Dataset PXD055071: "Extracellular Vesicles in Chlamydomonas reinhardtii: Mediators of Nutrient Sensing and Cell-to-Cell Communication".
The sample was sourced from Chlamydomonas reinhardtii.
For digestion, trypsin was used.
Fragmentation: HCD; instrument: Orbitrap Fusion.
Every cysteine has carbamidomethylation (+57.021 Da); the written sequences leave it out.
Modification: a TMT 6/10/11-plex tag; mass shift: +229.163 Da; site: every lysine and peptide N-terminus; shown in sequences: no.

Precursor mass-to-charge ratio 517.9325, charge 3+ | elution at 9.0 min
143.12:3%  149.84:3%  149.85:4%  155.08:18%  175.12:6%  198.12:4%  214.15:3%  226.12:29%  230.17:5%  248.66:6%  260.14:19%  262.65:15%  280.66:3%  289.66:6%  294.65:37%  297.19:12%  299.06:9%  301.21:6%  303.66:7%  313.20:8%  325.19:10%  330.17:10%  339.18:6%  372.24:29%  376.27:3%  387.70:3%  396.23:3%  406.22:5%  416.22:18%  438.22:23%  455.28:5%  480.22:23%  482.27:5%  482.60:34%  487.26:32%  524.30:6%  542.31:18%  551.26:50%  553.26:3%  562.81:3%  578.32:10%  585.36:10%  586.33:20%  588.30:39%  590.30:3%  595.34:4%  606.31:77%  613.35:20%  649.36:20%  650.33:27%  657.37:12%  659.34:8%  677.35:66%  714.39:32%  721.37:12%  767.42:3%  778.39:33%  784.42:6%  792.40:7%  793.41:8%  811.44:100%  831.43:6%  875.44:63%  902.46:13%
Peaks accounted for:
175.12,y1 +R
480.22,y4 +GM(ox)T
551.26,y5 +A
650.33,y6 +V
721.37,y7 +A
778.39,y8 +G
875.44,y9 +P
438.22,y9 2+
301.21,b1 +A
372.24,b2 +A
606.31,b4 +M(ox)S
677.35,b5 +A
831.43,b7 +PG
902.46,b8 +A
416.22,y4-CH4SO
487.26,y5-CH4SO
586.33,y6-CH4SO
657.37,y7-CH4SO
714.39,y8-CH4SO
811.44,y9-CH4SO
406.22,y9-CH4SO 2+
455.28,b3-CH4SO
542.31,b4-CH4SO
588.30,b4-H2O
613.35,b5-CH4SO
659.34,b5-H2O
767.42,b7-CH4SO
578.32,a4
649.36,a5
155.08,int. PG
226.12,int. APG
325.19,int. PGAV
396.23,int. PGAVA
230.17,tag ion
Peptide call: AAM(ox)SAPGAVAGM(ox)TR
Estimated confidence: almost certain
Precursor error: +0.6 ppm; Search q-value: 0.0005; From protein: YdbS-like PH domain-containing protein (CHLRE_01g025350v5, A0A2K3E6F2); Residues: 94-107; Taxon: Chlamydomonas reinhardtii; Precursor neutral mass: 1550.776 Da